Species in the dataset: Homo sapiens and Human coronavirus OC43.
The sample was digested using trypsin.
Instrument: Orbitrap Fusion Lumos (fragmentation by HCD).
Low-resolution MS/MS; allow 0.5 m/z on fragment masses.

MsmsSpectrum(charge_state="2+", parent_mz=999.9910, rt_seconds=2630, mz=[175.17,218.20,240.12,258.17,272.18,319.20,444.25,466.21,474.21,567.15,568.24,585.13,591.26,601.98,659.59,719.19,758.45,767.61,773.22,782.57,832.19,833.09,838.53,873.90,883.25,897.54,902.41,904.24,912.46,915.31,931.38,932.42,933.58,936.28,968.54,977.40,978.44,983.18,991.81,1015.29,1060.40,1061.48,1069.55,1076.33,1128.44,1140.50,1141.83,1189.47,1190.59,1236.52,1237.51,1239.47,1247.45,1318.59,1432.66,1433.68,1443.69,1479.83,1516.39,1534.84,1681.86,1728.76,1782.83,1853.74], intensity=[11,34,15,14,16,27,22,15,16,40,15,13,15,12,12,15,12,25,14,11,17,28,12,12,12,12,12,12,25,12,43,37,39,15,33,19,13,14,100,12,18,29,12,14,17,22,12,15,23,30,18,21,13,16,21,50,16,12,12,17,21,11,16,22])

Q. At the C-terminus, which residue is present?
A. Lysine [K].

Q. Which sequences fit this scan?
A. {"RDYGVQLVEEGADTFTAK": "99%"}

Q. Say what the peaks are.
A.
y2: 218.20
y3: 319.20
y4: 466.21
y5: 567.15
b2: 272.18
b5: 591.26
b6: 719.19
b7: 832.19
b8: 931.38
b9: 1060.40
b10: 1189.47
b13: 1432.66
b4-H2O: 474.21
parent-NH3++: 991.81
y5 isotope: 568.24